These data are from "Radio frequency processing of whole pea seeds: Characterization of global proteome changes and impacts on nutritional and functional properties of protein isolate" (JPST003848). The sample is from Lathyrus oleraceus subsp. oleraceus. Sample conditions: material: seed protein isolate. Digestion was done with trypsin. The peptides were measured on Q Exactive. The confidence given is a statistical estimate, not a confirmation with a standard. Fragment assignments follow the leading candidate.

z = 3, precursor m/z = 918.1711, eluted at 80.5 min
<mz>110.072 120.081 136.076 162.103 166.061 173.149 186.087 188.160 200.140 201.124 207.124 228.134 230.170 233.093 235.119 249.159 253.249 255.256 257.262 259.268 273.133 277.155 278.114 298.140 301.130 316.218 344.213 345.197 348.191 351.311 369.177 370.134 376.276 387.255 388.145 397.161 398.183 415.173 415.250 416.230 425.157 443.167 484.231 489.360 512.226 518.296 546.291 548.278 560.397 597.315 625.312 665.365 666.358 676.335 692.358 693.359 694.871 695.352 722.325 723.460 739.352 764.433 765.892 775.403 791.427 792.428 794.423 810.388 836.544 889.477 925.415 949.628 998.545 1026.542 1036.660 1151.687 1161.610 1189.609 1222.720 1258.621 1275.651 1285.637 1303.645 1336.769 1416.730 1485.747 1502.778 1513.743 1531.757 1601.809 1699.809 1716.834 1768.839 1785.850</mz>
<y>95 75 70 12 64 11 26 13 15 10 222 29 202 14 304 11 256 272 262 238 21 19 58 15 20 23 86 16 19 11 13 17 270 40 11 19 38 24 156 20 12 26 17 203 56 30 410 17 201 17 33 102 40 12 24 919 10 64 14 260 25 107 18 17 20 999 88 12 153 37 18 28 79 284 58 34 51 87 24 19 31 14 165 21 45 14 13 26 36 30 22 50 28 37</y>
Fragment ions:
  110.072 H immonium
  120.081 F immonium
  136.076 Y immonium
  186.087 internal NA
  200.140 internal NL-CO
  201.124 internal SI
  207.124 internal PH-CO
  228.134 internal NL
  230.170 cleaved tag
  235.119 internal PH
  249.159 internal IY-CO
  273.133 internal HY-CO
  277.155 internal IY
  278.114 internal YN
  301.130 internal HY
  316.218 a1
  344.213 b1
  348.191 internal IYA
  376.276 y1
  387.255 a2
  388.145 internal NAN[Deamidated]S
  398.183 internal PHY
  415.173 internal HYN
  415.250 b2
  489.360 y2
  512.226 internal PHYN
  518.296 a3
  546.291 b3
  560.397 y3
  625.312 internal PHYNL
  665.365 a4
  676.335 b4-NH3
  693.359 b4
  723.460 y4
  739.352 internal PHYNLN
  764.433 a5
  765.892 b11++
  775.403 b5-NH3
  792.428 b5
  836.544 y5
  889.477 b6
  949.628 y6
  998.545 a7
  1026.542 b7
  1036.660 y7
  1151.687 y8
  1161.610 a8
  1189.609 b8
  1222.720 y9
  1275.651 a9
  1285.637 b9-H2O
  1303.645 b9
  1336.769 y10
  1416.730 b10
  1513.743 b11-NH3
  1601.809 b12
  1699.809 b13-NH3
  1716.834 b13
  1785.850 b14-H2O
Best hit: [TMT6plex]-NAMFVPHYNLNAN[Deamidated]SIIYALK[TMT6plex], 99%
Mods: a TMT 6/10/11-plex tag on the N-terminus, deamidation on N13 and a TMT 6/10/11-plex tag on K20
Explained intensity: 79%
Backbone bonds with an ion: 19 of 19
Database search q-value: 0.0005